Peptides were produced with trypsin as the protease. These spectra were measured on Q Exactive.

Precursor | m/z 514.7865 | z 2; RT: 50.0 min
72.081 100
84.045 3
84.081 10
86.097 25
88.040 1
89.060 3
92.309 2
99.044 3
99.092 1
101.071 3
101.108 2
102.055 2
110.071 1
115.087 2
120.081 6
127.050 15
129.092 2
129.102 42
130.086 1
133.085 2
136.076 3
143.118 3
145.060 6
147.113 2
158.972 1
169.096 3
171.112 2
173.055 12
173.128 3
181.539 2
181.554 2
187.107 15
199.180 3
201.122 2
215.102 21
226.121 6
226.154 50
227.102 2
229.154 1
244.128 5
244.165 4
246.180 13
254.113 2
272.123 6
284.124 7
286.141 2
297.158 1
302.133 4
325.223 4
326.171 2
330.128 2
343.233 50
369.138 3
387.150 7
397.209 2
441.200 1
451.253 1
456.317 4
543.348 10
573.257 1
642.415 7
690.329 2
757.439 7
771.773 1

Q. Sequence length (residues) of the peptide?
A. The peptide is 10 residues long.

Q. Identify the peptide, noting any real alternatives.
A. GDVDVSLPKV
Posterior probability: 99%

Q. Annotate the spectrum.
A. 246.180 y2, 343.233 y3, 456.317 y4, 543.348 y5, 642.415 y6, 757.439 y7, 173.055 b2, 272.123 b3, 387.150 b4, 229.154 y2-NH3, 325.223 y3-H2O, 254.113 b3-H2O, 369.138 b4-H2O, 145.060 a2, 244.128 a3, 169.096 VS-H2O internal, 173.128 SL-CO internal, 187.107 VS internal, 201.122 SL internal, 215.102 DV internal, 226.154 PK internal, 284.124 DVS-H2O internal, 302.133 DVS internal, 330.128 DVD internal, 72.081 imm. V, 84.081 imm. K-NH3, 86.097 imm. L/I, 88.040 imm. D, 101.108 imm. K

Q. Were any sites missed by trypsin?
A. It contains 1, located after K9.